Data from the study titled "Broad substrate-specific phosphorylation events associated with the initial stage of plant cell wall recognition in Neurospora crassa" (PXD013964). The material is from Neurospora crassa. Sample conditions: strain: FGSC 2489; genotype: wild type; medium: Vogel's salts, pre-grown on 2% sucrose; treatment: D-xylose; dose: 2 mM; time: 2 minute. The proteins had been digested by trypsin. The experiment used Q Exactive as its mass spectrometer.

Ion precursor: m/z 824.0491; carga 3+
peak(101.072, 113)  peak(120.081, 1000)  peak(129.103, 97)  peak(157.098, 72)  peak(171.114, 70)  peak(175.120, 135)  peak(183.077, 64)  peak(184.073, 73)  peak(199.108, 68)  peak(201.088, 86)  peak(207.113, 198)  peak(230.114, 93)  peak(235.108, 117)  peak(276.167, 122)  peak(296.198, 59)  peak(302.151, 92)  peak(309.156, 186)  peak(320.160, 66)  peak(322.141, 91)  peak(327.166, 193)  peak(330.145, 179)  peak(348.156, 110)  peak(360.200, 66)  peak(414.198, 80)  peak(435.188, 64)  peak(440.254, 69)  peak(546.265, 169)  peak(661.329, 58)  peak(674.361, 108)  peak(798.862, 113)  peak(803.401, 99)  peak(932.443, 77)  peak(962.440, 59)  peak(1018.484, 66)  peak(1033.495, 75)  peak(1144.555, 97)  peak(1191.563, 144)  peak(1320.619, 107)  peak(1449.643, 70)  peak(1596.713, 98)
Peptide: (+42.01)-ASFSPTQIFEEGTTEEKGENAR
Reliability: 99%
Elemental formula: C105H160N28O41
Precursor mass error: -1.7 ppm
Intensity explained: 85%
Backbone bonds with an ion: 14 of 21
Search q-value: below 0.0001
Protein's organism: Neurospora crassa
Neutral mass: 2469.125 Da
Residues the ladder does not order: A1-S2, P5-I8, G12-T13, G18-E19, N20-A21
Annotation: imm. F (120.081), internal SF-CO (207.113), internal PTQ (327.166), internal PTQ-H2O (309.156), b3-H2O (330.145), y5 (546.265), y11 (1191.563), y1 (175.120), internal SF (235.108), imm. Q (101.072), y14++ (798.862), b3 (348.156), y6 (674.361), y12 (1320.619), y7 (803.401), y14 (1596.713), internal TQ (230.114), internal SFS (322.141), b2 (201.088), internal SPTQ (414.198), y8 (932.443), y9 (1033.495), internal PT-CO (171.114), y13 (1449.643), internal PTQI (440.254), internal PT (199.108), y18++ (1018.484), a3 (320.160), y3 (360.200), b4 (435.188), b2-H2O (183.077)